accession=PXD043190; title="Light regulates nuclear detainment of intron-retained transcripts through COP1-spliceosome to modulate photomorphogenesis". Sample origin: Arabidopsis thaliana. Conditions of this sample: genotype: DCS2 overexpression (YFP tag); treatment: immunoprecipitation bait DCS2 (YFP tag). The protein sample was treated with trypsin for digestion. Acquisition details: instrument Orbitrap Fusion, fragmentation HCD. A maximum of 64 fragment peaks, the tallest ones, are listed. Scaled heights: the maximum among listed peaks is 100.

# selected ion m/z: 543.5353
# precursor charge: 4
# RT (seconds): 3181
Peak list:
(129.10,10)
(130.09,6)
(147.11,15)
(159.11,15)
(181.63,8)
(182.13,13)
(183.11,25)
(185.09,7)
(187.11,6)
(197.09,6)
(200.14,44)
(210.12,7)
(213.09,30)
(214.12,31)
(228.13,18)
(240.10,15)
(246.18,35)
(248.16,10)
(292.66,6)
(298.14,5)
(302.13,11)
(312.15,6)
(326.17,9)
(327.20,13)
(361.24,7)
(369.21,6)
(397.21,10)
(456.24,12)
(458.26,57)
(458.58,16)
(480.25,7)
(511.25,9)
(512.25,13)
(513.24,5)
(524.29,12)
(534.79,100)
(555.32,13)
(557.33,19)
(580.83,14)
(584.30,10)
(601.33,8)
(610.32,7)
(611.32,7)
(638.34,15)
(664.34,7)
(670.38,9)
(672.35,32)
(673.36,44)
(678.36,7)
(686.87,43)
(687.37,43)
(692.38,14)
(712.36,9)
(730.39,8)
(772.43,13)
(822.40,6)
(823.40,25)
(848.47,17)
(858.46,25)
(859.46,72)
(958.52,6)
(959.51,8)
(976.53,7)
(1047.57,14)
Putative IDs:
- VNIEQQSPDIAQGVHGHLTK - confident
Modifications: none
Formula: C93H151N29O31
Calculated monoisotopic mass: 2170.1131 Da
Mass error: -0.5 ppm
Intensity explained: 34%
Bond coverage: 16 of 19
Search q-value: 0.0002
Peptide ends: one end was not made by the enzyme
Order not shown by the fragments: V1-N2, G13-V14, G16-H17
Peak identities:
y_1 147.11
y_2 248.16
y_3 361.24
y_5 555.32
y_6 692.38
y_8 848.47
y_9 976.53
y_10 1047.57
y_10++ 524.29
y_11++ 580.83
y_12++ 638.34
y_13++ 686.87
y_14++ 730.39
b_2 214.12
b_3 327.20
b_4 456.24
b_5 584.30
b_6 712.36
y_1-H2O 129.10
y_1-NH3 130.09
y_9-H2O 958.52
y_9-NH3 959.51
y_9-NH3++ 480.25
y_13-NH3++ 678.36
b_2-NH3 197.09
internal PDI 326.17
internal PDIA 397.21
y_13++ 13C 687.37